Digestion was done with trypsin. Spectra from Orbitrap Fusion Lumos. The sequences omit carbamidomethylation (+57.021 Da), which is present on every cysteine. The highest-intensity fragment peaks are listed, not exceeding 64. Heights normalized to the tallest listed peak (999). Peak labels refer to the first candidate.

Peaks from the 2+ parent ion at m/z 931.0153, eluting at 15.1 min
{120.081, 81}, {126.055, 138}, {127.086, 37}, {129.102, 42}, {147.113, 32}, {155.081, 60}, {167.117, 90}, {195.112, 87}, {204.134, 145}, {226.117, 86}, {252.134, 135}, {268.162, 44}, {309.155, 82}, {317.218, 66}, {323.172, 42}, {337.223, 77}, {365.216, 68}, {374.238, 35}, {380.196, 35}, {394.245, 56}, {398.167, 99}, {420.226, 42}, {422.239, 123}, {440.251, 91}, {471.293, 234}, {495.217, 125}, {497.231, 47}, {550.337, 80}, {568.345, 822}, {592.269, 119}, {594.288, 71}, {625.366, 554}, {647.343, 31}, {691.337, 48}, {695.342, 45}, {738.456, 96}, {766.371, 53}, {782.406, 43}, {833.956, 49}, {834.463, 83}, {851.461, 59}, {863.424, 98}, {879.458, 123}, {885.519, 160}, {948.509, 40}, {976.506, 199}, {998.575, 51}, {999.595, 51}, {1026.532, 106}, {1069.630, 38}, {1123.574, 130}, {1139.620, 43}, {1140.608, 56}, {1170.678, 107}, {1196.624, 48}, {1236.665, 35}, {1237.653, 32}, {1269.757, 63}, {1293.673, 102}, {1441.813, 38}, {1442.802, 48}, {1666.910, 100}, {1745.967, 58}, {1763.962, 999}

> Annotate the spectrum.
147.113,y1
204.134,y2
317.218,y3
374.238,y4
471.293,y5
568.345,y6
625.366,y7
738.456,y8
885.519,y9
1069.630,y11
1170.678,y12
1269.757,y13
1441.813,y15
1666.910,y17
833.956,y17(2+)
1763.962,y18
195.112,b2
420.226,b4
592.269,b6
691.337,b7
863.424,b9
976.506,b10
1123.574,b11
1236.665,b12
1293.673,b13
129.102,y1-H2O
1745.967,y18-H2O
167.117,a2
948.509,a10
127.086,int(GP-CO)
155.081,int(GP)
226.117,int(PQ)
252.134,int(GPP)
309.155,int(GPPG)
323.172,int(PPQ)
365.216,int(LGPP)
398.167,int(PQGD)
422.239,int(PPGLG)
495.217,int(PPQGD)
497.231,int(PQGDV)
594.288,int(PPQGDV)
120.081,imm(F)
834.463,y17(2+) M+1

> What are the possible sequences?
{"PPPQGDVTALFLGPPGLGK": 0.99}

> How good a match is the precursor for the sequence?
+0.8 ppm, based on a calculated m/z of 931.0145.